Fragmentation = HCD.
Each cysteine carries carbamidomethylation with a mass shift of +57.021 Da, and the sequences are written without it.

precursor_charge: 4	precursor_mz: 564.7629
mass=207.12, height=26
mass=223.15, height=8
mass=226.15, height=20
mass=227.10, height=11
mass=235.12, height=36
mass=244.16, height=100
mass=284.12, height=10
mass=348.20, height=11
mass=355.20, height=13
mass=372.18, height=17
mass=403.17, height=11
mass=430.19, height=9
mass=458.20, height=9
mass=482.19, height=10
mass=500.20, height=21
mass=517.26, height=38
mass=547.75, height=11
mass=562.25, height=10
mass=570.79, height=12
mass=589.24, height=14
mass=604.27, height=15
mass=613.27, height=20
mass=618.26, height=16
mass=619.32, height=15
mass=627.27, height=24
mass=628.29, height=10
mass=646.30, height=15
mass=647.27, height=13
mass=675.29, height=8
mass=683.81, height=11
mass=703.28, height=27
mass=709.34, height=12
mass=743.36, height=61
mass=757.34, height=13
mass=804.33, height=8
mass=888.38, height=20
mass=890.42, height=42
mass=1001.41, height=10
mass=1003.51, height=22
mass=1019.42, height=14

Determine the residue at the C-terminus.
Lysine, K.

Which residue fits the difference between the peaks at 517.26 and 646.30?
The gap equals 129.04 and corresponds to glutamate (E), which has a residue mass of 129.04.

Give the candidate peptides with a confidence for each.
1. MDRGEGGTTNPHIFPEGSEPK (prob. 0.99)

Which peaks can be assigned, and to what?
244.16 y2
517.26 y5
646.30 y6
743.36 y7
372.18 y7(2+)
890.42 y8
1003.51 y9
570.79 y10(2+)
403.17 b3
589.24 b5
703.28 b7
804.33 b8
1019.42 b10
627.27 b12(2+)
683.81 b13(2+)
757.34 b14(2+)
226.15 y2-18
355.20 y3-18
628.29 y6-18
1001.41 b10-18
618.26 b12-18(2+)
675.29 b13-17(2+)
207.12 int. PH-28
227.10 int. PE
235.12 int. PH
284.12 int. PEG
348.20 int. PHI
458.20 int. DRGE
500.20 int. PEGSE

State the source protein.
Ubiquitin thioesterase OTUB1 (OTUB1, Q96FW1), residues 236 to 256.

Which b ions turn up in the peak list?
b3, b5, b7, b8, b10, b12, b13 and b14.

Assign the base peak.
The peak at m/z 244.16 belongs to y2, i.e. the last 2 residues (PK), charge 1+.

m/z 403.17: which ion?
Identity of m/z 403.17: b3 - the first 3 residues (MDR), charge 1+.